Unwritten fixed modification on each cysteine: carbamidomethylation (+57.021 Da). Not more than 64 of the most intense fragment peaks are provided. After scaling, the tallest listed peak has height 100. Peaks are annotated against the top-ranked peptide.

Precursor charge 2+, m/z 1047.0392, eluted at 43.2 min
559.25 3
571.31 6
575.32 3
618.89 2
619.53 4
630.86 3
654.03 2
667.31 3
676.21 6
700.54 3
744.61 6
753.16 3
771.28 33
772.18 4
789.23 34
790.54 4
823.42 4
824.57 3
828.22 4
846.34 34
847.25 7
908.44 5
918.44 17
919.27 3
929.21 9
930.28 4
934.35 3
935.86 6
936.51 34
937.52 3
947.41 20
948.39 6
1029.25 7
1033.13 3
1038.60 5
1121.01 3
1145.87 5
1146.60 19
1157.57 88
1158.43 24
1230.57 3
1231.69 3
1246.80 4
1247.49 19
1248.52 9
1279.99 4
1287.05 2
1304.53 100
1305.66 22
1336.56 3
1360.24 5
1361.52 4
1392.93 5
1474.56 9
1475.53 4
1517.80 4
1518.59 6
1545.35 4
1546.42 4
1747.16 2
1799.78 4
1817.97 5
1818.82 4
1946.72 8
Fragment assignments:
575.32: y5
846.34: y8 +PSS
947.41: y9 +T
1157.57: y11 +PI
1304.53: y12 +F
1474.56: y14 +GI
676.21: b7
789.23: b8 +I
936.51: b9 +F
1146.60: b11 +PI
1247.49: b12 +T
1518.59: b15 +PSS
1817.97: b18 +PMA
1946.72: b19 +E
828.22: y8-18
771.28: b8-18
918.44: b9-18
1799.78: b18-18
908.44: a9
929.21: y9-18 or y18-18^2
772.18: b8-18 isotope
847.25: y8 isotope
919.27: b9-18 isotope
937.52: b9 isotope
948.39: y9 isotope
1158.43: y11 isotope
1248.52: b12 isotope
1305.66: y12 isotope
1475.53: y14 isotope
1818.82: b18 isotope
Top hit: AFTEVAGIFPITPSSPMAEK
Probability: 0.99
Also possible: n/a
Formula: C96H149N21O29S | Calculated mass: 2092.0551 Da | Error: +4.2 ppm | Matched intensity: 81% | Cleavages seen: 9 of 19 | Peptide ends: one end was not made by the enzyme

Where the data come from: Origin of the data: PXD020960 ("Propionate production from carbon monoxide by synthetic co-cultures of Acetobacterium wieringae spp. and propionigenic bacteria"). Species in the dataset: Acetobacterium wieringae and Anaerotignum neopropionicum DSM 3847. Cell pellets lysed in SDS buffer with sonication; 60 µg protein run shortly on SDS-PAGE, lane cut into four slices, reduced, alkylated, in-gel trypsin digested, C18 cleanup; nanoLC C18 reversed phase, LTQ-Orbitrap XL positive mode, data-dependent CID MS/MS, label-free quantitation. Experimental condition: strain: Acetobacterium wieringae strain JM + Anaerotignum neopropionicum DSM 3847; material: cell pellet; treatment: carbon monoxide with 20 mM acetate; medium: basal medium with 1 mM formate, 0.1 g/L yeast extract, 20 mM acetate, CO/N2/CO2 (50:30:20) headspace; time: day 4; extract: SDS lysate, in-gel trypsin digest; fraction: gel slice 1. Proteolysis was carried out with trypsin. Fragmentation type: CID. Low-resolution MS/MS; allow 0.5 m/z on fragment masses.